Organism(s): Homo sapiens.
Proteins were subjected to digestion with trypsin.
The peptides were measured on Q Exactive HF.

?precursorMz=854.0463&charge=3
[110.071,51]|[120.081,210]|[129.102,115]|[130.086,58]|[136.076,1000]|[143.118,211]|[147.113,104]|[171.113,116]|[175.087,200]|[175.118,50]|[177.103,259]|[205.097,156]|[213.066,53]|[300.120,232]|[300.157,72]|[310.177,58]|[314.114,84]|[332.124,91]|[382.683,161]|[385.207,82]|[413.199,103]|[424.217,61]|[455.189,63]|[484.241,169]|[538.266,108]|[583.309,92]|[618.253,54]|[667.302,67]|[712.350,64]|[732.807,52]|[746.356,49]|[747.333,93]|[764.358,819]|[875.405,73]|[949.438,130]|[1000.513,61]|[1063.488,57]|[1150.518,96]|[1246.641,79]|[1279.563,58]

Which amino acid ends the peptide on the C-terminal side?
Lysine (K).

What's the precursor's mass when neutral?
In daltons, 2559.117, from (m/z − 1.00728) × 3.

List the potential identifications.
{"GFYPSDISVEWESNGQPENNYK": "confident"}

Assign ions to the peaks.
120.081 imm. F | 129.102 y1-H2O | 130.086 y1-NH3 | 136.076 imm. Y | 147.113 y1 | 177.103 a2 | 205.097 b2 | 300.120 internal-PSD | 310.177 y2 | 382.683 y6++ | 424.217 y3 | 455.189 internal-PENN | 538.266 y4 | 618.253 internal-PENNY | 667.302 y5 | 746.356 y6-H2O | 747.333 y6-NH3 | 764.358 y6 | 875.405 y7-NH3 | 949.438 y8 | 1063.488 y9 | 1150.518 y10 | 1279.563 y11